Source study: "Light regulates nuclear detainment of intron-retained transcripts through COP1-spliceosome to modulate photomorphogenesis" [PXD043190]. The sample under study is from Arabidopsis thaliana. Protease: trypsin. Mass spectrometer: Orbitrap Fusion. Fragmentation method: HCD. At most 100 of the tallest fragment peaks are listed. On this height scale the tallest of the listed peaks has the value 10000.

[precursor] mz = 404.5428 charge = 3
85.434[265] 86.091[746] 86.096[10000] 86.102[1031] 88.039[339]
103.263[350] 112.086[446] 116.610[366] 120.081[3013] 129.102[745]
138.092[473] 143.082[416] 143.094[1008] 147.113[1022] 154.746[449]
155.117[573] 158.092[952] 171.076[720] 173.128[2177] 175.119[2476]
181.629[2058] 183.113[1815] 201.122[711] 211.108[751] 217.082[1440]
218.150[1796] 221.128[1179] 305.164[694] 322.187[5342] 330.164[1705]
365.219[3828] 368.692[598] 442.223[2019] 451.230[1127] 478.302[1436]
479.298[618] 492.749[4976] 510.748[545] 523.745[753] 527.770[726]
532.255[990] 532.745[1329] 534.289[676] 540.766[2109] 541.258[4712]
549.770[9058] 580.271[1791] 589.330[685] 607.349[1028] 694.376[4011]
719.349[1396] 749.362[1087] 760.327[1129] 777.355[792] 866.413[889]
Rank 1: LNTFREEFR
Conf.: very high
Modified residues: none
Monoisotopic mass: 1210.6095 Da
Matched intensity: 57%
Bond coverage: 8 of 8
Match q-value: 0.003
Measured neutral mass: 1210.607 Da
Marked peaks: 86.096 (imm L/I), 549.770 (y8^2), 322.187 (y2), 492.749 (y7^2), 541.258 (y8-NH3^2), 120.081 (imm F), 175.119 (y1), 540.766 (y8-H2O^2), 442.223 (y6^2), 580.271 (y4), 719.349 (y5-NH3), 451.230 (y3), 158.092 (y1-NH3), 866.413 (y6-NH3), 211.108 (b2-NH3), 305.164 (y2-NH3), 368.692 (y5^2), 510.748 (b8-NH3^2), 112.086 (imm R-NH3)